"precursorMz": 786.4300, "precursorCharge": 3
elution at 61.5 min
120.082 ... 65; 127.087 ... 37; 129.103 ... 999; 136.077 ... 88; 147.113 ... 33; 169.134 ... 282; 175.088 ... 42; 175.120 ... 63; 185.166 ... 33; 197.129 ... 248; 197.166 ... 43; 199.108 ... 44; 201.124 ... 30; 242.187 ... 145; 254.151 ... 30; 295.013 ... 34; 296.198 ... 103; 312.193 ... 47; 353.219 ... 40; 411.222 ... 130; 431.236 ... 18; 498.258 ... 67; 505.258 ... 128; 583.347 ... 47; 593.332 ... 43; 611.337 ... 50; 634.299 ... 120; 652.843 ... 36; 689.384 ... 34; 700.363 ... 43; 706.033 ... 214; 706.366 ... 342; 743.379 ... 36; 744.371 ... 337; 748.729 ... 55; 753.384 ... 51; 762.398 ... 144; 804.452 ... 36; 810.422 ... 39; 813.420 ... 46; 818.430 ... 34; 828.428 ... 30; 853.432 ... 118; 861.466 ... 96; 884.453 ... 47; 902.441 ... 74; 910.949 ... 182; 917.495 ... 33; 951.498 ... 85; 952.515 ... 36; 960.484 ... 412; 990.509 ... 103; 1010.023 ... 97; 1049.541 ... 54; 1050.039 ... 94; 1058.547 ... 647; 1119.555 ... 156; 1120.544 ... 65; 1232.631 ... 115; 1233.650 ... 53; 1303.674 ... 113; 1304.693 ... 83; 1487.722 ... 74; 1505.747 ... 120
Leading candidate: IKPVVDSLW[Oxidation]ALEEVKEAMQR
Reliability: near certain
Molecular formula: C105H173N27O32S
Error: +9.4 ppm
Share of listed intensity explained: 62%
Protein match: Synaptic vesicle membrane protein VAT-1 homolog-like (VAT1L, Q9HCJ6)
Position in protein: 347-366
Precursor neutral mass: 2356.268 Da
Ion assignments: y1 (175.120), y4 (505.258), y5 (634.299), y6 (762.398), y7 (861.466), y7(2+) (431.236), y8 (990.509), y9 (1119.555), y10 (1232.631), y11 (1303.674), y12 (1505.747), y12(2+) (753.384), y14(2+) (853.432), y15(2+) (910.949), y16(2+) (960.484), y17(2+) (1010.023), y18(2+) (1058.547), y18(3+) (706.033), y19(3+) (748.729), b2 (242.187), y15-17(2+) (902.441), y18-18(2+) (1049.541), y18-17(2+) (1050.039), int PV-28 (169.134), int PV (197.129), int SL (201.124), int PVV (296.198), int PVVD (411.222), int PVVDS (498.258), y18(3+)+i (706.366)

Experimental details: The sample was sourced from Homo sapiens. Peptides were generated by digestion with trypsin. Peptide fragmentation: HCD.